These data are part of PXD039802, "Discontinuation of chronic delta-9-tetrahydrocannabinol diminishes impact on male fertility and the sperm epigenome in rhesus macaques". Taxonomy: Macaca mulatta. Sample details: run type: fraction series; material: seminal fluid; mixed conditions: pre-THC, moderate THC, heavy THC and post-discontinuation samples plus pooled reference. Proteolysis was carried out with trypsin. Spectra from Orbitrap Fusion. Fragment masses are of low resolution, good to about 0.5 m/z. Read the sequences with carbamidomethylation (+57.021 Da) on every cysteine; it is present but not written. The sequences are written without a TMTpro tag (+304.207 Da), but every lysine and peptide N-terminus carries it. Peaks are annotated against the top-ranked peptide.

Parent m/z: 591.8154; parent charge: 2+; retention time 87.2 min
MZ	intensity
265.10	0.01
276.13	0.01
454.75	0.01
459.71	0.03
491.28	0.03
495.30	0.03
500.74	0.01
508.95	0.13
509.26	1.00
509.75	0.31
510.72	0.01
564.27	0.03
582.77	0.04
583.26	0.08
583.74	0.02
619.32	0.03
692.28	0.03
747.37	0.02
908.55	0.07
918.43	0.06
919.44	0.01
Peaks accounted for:
| m/z | ion |
|---|---|
| 265.10 | y2 +VF |
| 564.27 | y5 +QGN |
| 692.28 | y6 +Q |
| 491.28 | b1 +W |
| 619.32 | b2 +Q |
| 747.37 | b3 +Q |
| 918.43 | b5 +GN |
| 582.77 | parent-H2O++ |
| 919.44 | b5 M+1 |
Interpretation: WQQGNVF - 75%